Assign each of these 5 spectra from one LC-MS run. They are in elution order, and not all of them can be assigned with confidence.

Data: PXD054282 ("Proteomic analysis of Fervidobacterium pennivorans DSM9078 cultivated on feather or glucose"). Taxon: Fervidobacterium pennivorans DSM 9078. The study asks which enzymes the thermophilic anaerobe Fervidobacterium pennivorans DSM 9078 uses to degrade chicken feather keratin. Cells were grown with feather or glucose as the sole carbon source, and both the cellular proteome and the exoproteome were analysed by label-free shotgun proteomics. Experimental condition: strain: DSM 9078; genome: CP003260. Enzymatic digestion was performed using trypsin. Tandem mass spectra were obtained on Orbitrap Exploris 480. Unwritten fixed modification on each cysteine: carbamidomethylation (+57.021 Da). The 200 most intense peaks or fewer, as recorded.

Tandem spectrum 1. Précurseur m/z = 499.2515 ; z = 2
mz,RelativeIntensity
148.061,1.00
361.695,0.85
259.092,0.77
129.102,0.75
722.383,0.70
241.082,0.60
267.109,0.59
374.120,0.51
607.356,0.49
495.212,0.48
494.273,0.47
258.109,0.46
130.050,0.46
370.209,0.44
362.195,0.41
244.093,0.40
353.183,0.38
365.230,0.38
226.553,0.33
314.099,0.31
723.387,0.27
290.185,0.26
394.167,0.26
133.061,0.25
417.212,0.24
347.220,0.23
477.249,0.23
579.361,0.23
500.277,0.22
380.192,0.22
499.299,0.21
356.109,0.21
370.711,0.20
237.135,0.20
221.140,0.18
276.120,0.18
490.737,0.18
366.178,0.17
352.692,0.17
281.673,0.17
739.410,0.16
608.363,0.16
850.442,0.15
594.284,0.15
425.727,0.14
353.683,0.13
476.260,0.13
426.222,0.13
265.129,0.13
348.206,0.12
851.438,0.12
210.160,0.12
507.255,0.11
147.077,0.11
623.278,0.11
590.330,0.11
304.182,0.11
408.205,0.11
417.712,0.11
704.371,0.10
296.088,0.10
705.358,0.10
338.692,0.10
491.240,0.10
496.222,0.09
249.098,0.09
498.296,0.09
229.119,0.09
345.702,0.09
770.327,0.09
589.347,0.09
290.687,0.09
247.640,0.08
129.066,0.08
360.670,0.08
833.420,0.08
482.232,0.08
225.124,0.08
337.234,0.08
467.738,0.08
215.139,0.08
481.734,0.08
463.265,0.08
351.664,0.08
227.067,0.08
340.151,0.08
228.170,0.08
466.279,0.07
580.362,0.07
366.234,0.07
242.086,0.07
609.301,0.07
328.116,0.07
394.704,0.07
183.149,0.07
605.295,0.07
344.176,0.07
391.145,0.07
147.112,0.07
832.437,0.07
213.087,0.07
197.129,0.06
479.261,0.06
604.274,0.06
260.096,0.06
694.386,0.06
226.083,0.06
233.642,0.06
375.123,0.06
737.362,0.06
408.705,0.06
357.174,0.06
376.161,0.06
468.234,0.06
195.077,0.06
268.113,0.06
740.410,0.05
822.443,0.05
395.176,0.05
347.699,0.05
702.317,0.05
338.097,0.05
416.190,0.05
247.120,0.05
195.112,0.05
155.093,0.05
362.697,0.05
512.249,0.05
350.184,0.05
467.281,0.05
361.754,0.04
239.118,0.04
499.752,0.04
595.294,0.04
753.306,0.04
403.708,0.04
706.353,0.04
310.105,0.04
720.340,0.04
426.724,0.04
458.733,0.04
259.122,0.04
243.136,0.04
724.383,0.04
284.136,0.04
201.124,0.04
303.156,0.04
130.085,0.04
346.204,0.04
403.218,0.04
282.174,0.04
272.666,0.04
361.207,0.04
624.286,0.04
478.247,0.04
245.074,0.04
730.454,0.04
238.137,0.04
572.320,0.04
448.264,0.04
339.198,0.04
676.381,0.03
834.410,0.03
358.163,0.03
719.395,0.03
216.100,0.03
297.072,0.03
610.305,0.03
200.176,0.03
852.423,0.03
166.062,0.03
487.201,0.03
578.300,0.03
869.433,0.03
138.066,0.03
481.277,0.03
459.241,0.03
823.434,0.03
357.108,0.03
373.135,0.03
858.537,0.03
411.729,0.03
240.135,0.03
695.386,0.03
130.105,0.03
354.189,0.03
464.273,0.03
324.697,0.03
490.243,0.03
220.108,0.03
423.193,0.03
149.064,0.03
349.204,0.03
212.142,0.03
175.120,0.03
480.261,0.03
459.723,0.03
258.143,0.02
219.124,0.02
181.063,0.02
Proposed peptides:
  KVHEIDQE (99%)
What each peak is:
y1: 148.061
y2: 276.120
y3: 391.145
y6: 770.327
b2: 228.170
b3: 365.230
b4: 494.273
b4++: 247.640
b5: 607.356
b5++: 304.182
b6: 722.383
b6++: 361.695
b7: 850.442
b7++: 425.727
y1-H2O: 130.050
y2-H2O: 258.109
y2-NH3: 259.092
y3-H2O: 373.135
y3-NH3: 374.120
y4-NH3: 487.201
y6-NH3: 753.306
b2-H2O: 210.160
b3-H2O: 347.220
b3-NH3: 348.206
b4-H2O: 476.260
b4-NH3: 477.249
b5-H2O: 589.347
b5-NH3: 590.330
b6-H2O: 704.371
b6-NH3: 705.358
b6-H2O++: 352.692
b6-NH3++: 353.183
b7-H2O: 832.437
b7-NH3: 833.420
b7-NH3++: 417.212
a2: 200.176
a3: 337.234
a4: 466.279
a5: 579.361
a6: 694.386
a7: 822.443
prec-H2O++: 490.243
prec-NH3++: 490.737
internal ID-CO: 201.124
internal EI-CO: 215.139
internal DQ-CO: 216.100
internal EI-H2O: 225.124
internal ID: 229.119
internal VH: 237.135
internal EI: 243.136
internal DQ: 244.093
internal HE-H2O: 249.098
internal HE: 267.109
internal EID-H2O: 340.151
internal IDQ: 357.174
internal EID: 358.163
internal VHE: 366.178
internal HEI: 380.192
internal VHEI: 479.261
y1 isotope: 149.064
internal VH isotope: 238.137
y2-NH3 isotope: 260.096
internal HE isotope: 268.113
b6-NH3++ isotope: 353.683
b6++ isotope: 362.195
b6++ 2nd isotope: 362.697
b3 isotope: 366.234
y3-NH3 isotope: 375.123
b7-NH3++ isotope: 417.712
a4 isotope: 467.281
internal VHEI isotope: 480.261
prec-NH3++ isotope: 491.240
a5 isotope: 580.362
b5 isotope: 608.363
a6 isotope: 695.386
b6 isotope: 723.387
b7 isotope: 851.438

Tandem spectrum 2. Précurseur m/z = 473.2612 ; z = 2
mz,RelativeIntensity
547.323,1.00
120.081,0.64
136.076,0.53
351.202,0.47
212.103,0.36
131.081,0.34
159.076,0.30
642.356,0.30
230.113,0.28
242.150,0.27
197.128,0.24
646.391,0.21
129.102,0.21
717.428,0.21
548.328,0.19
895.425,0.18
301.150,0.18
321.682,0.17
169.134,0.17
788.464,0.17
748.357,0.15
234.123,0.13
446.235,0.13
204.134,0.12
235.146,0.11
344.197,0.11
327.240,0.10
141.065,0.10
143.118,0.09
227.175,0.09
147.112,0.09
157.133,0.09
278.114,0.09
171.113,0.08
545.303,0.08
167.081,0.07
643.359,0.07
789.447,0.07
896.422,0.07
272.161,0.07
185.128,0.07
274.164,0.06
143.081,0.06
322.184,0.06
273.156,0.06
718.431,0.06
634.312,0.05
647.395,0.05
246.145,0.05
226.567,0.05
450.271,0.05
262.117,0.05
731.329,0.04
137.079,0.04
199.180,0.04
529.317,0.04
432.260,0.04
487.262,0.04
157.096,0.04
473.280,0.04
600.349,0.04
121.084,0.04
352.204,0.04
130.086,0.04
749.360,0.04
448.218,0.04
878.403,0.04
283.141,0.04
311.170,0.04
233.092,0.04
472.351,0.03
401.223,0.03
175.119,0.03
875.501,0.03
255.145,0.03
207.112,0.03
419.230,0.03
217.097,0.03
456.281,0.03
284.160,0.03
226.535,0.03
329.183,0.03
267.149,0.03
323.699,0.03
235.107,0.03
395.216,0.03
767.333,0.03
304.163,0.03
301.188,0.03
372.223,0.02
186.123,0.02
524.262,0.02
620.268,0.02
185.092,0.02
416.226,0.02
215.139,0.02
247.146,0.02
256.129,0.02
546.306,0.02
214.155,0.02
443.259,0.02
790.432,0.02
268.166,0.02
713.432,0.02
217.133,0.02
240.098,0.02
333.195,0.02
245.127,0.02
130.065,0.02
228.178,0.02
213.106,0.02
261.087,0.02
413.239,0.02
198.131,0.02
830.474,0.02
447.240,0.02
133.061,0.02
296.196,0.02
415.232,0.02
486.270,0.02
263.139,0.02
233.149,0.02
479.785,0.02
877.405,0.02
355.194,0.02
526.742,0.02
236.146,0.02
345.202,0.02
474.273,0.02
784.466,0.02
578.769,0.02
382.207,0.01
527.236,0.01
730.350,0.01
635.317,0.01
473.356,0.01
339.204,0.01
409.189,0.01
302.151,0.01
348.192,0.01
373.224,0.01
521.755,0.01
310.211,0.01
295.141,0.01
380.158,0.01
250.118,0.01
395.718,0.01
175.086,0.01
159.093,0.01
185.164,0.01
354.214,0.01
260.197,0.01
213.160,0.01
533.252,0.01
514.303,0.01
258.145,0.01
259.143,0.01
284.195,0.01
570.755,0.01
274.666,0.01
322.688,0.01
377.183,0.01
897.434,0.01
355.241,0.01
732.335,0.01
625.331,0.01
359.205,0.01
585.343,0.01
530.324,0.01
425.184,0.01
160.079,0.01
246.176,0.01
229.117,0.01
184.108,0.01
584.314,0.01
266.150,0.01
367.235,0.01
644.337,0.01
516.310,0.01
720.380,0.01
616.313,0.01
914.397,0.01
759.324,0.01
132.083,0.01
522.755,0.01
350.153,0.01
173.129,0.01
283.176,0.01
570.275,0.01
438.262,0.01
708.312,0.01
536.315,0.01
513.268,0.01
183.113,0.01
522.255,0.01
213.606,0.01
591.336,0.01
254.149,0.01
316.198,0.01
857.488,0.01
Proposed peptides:
  GVFPVSSPR (55%)
What each peak is:
y1: 175.119
y3: 359.205
y4: 446.235
y5: 545.303
y5++: 273.156
y6: 642.356
y6++: 321.682
y7++: 395.216
b2: 157.096
b3: 304.163
y2-NH3: 255.145
y6-NH3: 625.331
a2: 129.102
immonium F: 120.081
immonium F isotope: 121.084
y6++ isotope: 322.184
y6++ 2nd isotope: 322.688
y7++ isotope: 395.718
y4 isotope: 447.240
y5 isotope: 546.306
y6 isotope: 643.359

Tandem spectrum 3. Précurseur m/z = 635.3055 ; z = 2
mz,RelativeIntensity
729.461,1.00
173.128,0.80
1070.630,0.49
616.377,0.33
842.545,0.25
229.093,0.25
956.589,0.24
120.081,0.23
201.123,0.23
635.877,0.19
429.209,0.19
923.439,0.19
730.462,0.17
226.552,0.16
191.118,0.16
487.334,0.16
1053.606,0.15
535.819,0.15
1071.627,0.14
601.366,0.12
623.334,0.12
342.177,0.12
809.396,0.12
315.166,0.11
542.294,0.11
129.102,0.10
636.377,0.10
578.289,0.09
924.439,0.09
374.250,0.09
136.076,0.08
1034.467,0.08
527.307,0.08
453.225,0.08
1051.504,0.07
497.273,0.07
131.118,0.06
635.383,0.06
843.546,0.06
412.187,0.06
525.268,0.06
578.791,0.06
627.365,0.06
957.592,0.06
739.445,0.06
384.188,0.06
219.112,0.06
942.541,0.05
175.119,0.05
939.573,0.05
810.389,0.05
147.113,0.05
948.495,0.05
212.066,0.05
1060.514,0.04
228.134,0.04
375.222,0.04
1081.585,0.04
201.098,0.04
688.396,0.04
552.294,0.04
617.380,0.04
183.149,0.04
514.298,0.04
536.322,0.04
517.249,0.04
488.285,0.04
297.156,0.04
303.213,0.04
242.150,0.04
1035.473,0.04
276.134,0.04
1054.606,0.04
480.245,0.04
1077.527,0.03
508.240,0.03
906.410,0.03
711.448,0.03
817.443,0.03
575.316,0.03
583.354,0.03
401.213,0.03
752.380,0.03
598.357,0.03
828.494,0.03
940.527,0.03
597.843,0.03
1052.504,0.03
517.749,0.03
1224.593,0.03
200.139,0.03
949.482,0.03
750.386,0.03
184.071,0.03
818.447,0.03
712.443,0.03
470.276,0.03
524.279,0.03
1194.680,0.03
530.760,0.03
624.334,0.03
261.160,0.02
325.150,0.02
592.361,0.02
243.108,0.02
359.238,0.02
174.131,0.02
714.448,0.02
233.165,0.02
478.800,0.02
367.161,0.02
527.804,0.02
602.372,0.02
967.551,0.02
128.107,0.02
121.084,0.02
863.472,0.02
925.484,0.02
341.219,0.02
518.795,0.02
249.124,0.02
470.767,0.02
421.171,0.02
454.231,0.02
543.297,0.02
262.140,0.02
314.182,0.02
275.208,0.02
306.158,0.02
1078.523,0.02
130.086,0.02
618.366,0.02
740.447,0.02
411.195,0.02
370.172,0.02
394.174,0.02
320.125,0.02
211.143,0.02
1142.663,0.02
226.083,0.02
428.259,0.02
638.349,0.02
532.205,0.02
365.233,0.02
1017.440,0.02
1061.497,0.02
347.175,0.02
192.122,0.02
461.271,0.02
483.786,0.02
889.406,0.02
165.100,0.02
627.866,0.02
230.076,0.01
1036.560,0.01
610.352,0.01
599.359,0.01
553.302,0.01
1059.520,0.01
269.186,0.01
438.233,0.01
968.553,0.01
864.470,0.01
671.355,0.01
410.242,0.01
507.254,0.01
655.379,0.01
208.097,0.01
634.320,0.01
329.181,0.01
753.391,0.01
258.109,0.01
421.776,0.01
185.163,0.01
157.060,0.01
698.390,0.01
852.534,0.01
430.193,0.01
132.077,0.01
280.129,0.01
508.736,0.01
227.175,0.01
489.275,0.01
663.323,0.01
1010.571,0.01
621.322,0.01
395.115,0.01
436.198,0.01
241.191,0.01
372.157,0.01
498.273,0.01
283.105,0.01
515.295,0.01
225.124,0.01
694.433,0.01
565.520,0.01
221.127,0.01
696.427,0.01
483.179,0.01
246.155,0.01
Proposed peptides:
  AFQNGQ[+0.9840]AVFMR (90%)
What each peak is:
y1: 175.119
y2: 306.158
y3: 453.225
y4: 552.294
y5: 623.334
y6: 752.380
y7: 809.396
y8: 923.439
y9: 1051.504
b2: 219.112
b3: 347.175
y3-NH3: 436.198
y8-NH3: 906.410
y9-NH3: 1034.467
b2-H2O: 201.098
a2: 191.118
immonium F: 120.081
immonium F isotope: 121.084
a2 isotope: 192.122
y3 isotope: 454.231
y4 isotope: 553.302
y5 isotope: 624.334
y8 isotope: 924.439
y9-NH3 isotope: 1035.473
y9 isotope: 1052.504

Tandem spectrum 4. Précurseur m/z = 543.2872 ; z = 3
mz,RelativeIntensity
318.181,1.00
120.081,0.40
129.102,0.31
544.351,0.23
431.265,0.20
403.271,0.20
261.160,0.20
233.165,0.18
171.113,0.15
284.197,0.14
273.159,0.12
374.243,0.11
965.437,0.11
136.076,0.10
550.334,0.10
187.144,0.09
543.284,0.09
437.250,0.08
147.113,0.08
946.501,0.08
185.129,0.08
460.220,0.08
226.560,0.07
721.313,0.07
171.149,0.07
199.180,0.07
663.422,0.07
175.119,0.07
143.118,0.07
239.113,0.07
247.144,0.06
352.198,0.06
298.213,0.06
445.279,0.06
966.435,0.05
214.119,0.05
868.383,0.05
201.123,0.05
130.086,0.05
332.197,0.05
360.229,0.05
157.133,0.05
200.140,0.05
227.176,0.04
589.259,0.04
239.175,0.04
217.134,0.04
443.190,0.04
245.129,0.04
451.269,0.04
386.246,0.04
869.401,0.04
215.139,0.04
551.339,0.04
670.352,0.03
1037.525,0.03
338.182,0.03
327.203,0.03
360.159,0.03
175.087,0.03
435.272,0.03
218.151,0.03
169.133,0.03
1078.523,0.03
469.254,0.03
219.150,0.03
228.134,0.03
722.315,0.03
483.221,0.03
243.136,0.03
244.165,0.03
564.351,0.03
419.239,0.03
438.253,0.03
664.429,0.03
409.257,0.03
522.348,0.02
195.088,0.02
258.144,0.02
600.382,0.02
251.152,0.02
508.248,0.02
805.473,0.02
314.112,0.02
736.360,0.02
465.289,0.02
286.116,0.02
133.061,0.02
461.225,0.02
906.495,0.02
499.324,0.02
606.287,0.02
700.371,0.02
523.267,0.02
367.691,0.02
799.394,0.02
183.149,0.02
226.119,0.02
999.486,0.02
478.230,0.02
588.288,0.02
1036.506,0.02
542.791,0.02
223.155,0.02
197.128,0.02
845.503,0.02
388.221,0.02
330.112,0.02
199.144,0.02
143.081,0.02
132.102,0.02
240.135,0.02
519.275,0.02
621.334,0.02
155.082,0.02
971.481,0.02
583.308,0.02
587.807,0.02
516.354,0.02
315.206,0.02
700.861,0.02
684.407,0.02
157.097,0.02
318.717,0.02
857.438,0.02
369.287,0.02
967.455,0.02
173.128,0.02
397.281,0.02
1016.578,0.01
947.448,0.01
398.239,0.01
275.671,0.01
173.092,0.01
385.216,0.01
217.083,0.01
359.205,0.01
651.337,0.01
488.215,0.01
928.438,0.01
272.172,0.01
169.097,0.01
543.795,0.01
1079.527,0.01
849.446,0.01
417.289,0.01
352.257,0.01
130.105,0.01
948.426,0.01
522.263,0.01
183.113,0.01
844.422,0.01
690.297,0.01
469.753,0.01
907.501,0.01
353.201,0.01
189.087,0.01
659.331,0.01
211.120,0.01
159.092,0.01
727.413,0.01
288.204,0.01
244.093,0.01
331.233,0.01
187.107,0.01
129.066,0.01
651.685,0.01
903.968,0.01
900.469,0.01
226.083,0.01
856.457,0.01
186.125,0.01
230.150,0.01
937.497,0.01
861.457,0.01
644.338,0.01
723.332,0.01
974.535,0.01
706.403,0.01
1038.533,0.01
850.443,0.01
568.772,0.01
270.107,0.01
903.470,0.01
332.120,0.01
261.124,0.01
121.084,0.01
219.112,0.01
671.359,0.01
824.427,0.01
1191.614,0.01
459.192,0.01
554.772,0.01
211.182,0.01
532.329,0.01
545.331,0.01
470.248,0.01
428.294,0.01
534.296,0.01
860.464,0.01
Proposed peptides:
  VVTHILPFDQW[+15.9949]EK (75%)
What each peak is:
y1: 147.113
y3: 478.230
y4: 606.287
y5: 721.313
y6: 868.383
y7: 965.437
y7++: 483.221
y8: 1078.523
b2: 199.144
b4: 437.250
b5: 550.334
b5++: 275.671
b6: 663.422
y1-H2O: 129.102
y1-NH3: 130.086
y2-H2O: 258.144
y3-H2O: 460.220
y4-NH3: 589.259
b4-H2O: 419.239
b5-H2O: 532.329
a2: 171.149
a4: 409.257
prec+++: 543.284
internal VTH: 338.182
internal THI: 352.198
internal VTHI: 451.269
internal PFDQ: 488.215
immonium F: 120.081
immonium W: 159.092
immonium F isotope: 121.084
y1-H2O isotope: 130.105
internal THI isotope: 353.201
b4 isotope: 438.253
y3-H2O isotope: 461.225
b5 isotope: 551.339
b6 isotope: 664.429
y5 isotope: 722.315
y7 isotope: 966.435
y8 isotope: 1079.527

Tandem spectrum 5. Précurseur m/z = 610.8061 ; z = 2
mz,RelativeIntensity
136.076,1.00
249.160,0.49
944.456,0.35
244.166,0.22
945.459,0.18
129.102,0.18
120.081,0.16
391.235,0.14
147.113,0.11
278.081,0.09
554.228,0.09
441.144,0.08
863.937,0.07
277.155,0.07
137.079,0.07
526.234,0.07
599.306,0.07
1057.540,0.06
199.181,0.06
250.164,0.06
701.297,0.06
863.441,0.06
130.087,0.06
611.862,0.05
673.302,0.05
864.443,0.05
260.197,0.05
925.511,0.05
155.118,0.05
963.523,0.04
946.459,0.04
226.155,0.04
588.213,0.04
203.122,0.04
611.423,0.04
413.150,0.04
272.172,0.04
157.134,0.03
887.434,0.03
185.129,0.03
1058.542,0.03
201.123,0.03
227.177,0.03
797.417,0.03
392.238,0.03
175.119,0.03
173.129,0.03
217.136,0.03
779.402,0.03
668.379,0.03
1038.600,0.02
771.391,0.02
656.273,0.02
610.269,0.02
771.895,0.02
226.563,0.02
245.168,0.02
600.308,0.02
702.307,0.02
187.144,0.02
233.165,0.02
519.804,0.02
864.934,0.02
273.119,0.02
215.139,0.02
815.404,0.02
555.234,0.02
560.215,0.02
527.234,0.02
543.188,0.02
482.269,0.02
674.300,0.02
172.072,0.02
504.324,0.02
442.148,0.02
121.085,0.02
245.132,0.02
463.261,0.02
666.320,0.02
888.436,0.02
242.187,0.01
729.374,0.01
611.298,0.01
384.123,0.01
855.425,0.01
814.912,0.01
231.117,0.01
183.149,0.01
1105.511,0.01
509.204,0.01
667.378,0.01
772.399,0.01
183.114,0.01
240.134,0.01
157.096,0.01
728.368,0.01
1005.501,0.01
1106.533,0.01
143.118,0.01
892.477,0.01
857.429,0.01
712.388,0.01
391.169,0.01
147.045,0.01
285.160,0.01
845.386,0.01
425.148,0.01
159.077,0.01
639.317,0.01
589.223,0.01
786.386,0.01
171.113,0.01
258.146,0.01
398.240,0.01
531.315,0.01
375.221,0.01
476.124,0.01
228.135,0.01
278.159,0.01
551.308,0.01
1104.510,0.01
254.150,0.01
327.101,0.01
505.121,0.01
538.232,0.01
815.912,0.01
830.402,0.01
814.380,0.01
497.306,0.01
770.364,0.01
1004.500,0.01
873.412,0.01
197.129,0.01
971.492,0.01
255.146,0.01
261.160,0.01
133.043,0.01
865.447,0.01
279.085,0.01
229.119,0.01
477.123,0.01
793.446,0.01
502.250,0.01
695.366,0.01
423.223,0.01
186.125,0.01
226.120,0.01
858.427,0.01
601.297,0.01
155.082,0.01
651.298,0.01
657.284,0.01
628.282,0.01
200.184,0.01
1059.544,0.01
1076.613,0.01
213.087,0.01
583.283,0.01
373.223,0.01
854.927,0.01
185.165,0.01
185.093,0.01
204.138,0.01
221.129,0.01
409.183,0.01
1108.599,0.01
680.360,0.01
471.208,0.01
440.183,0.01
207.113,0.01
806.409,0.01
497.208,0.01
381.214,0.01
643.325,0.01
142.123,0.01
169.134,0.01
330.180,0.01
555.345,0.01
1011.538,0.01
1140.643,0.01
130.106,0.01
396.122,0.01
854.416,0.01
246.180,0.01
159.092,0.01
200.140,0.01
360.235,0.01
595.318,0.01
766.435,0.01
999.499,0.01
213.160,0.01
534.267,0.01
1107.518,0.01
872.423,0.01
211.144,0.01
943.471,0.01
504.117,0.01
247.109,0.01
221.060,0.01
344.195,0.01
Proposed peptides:
  YLGGM[+31.9898]YIFPK (90%)
What each peak is:
y1: 147.113
y2: 244.166
y3: 391.235
y4: 504.324
y5: 667.378
y7: 887.434
y8: 944.456
y9: 1057.540
b2: 277.155
b5: 554.228
y1-H2O: 129.102
y1-NH3: 130.087
y2-H2O: 226.155
y3-H2O: 373.223
a2: 249.160
a5: 526.234
internal LG-CO: 143.118
internal LG: 171.113
internal GM[+31.9898]: 221.060
internal LGG: 228.135
internal IF-CO: 233.165
internal IF: 261.160
internal GGM[+31.9898]: 278.081
internal M[+31.9898]Y: 327.101
internal GM[+31.9898]Y: 384.123
internal M[+31.9898]YI: 440.183
internal GGM[+31.9898]Y: 441.144
internal GM[+31.9898]YI: 497.208
immonium F: 120.081
immonium Y: 136.076
immonium F isotope: 121.085
y1-H2O isotope: 130.106
immonium Y isotope: 137.079
y2 isotope: 245.168
a2 isotope: 250.164
b2 isotope: 278.159
internal GGM[+31.9898] isotope: 279.085
y3 isotope: 392.238
internal GGM[+31.9898]Y isotope: 442.148
a5 isotope: 527.234
b5 isotope: 555.234
y7 isotope: 888.436
y8 isotope: 945.459
y8 2nd isotope: 946.459
y9 isotope: 1058.542
y9 2nd isotope: 1059.544